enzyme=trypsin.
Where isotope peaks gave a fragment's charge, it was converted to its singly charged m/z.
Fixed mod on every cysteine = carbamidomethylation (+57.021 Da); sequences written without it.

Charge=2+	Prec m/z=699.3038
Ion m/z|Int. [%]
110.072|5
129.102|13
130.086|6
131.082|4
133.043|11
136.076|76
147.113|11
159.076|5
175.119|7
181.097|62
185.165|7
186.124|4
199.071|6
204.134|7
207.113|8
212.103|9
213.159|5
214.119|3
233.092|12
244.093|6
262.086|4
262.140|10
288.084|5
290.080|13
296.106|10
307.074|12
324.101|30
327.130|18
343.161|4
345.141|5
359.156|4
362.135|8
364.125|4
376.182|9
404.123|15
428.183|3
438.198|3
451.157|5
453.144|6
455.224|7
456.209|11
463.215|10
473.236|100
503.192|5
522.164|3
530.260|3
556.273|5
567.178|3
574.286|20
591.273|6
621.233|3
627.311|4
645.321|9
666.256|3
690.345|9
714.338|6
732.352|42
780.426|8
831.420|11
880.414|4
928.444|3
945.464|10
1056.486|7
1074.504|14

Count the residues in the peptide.
Length: 12 residues.

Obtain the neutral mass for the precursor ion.
1396.593 Da. Working: subtract the proton mass 1.00728 from the m/z, then multiply by 2.

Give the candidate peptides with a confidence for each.
#1 YCENVSATPNDK 0.99

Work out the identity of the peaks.
147.113 → y1
262.140 → y2
376.182 → y3
473.236 → y4
574.286 → y5
645.321 → y6
732.352 → y7
831.420 → y8
945.464 → y9
1074.504 → y10
324.101 → b2
453.144 → b3
666.256 → b5
129.102 → y1-H2O
130.086 → y1-NH3
359.156 → y3-NH3
455.224 → y4-H2O
456.209 → y4-NH3
556.273 → y5-H2O
627.311 → y6-H2O
714.338 → y7-H2O
928.444 → y9-NH3
1056.486 → y10-H2O
296.106 → a2
131.082 → internal SA-CO
159.076 → internal SA
186.124 → internal NV-CO
212.103 → internal PN
214.119 → internal NV
244.093 → internal EN
262.086 → internal CE-CO
290.080 → internal CE
327.130 → internal PND
343.161 → internal ENV
404.123 → internal CEN
503.192 → internal CENV
133.043 → immonium C(cam)
136.076 → immonium Y

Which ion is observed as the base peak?
m/z 473.236 is assigned as y4, that is, the last 4 residues (PNDK), charge 1+.

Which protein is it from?
SFRICE_000195 (LOC118281907, A0A2H1VZG8, Spodoptera frugiperda), residues 685 to 696.

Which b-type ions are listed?
b2, b3 and b5.